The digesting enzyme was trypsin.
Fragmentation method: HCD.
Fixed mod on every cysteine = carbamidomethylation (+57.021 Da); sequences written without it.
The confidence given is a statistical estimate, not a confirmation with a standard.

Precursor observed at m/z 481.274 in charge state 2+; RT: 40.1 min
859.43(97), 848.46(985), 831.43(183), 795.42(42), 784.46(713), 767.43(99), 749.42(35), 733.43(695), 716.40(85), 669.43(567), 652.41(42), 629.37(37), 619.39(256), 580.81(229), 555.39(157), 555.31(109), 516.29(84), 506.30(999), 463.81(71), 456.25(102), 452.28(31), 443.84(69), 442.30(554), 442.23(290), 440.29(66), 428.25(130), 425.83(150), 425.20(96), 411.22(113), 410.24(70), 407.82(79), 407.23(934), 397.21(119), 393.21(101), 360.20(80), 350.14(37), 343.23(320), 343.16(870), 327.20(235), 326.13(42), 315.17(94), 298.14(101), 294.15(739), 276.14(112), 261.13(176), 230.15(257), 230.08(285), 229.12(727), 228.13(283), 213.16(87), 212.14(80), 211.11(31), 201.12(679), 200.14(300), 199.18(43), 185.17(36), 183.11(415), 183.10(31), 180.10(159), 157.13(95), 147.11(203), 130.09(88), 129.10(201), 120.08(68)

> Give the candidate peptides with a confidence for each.
IDNIVLM[Oxidation]K
ID confidence: confident, 99%

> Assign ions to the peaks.
y1-H2O at 129.10; y1-NH3 at 130.09; y1 at 147.11; internal-IV-CO at 185.17; internal-NI-CO at 200.14; a2 at 201.12; b2-H2O at 211.11; internal-IV at 213.16; internal-NI at 228.13; b2 at 229.12; internal-DN at 230.08; y2-CH4SO at 230.15; internal-LM[Oxidation] at 261.13; y2-H2O at 276.14; y2 at 294.15; a3 at 315.17; b3-NH3 at 326.13; internal-NIV at 327.20; b3 at 343.16; y3-CH4SO at 343.23; internal-VLM[Oxidation] at 360.20; y3 at 407.23; a4 at 428.25; internal-NIVL at 440.29; internal-DNIV at 442.23; y4-CH4SO at 442.30; b4 at 456.25; y4 at 506.30; b5 at 555.31; y5-CH4SO at 555.39; y5 at 619.39; y6-CH4SO at 669.43; y6-NH3 at 716.40; y6 at 733.43; y7-CH4SO at 784.46; y7-NH3 at 831.43; y7 at 848.46

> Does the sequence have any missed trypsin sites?
None were missed.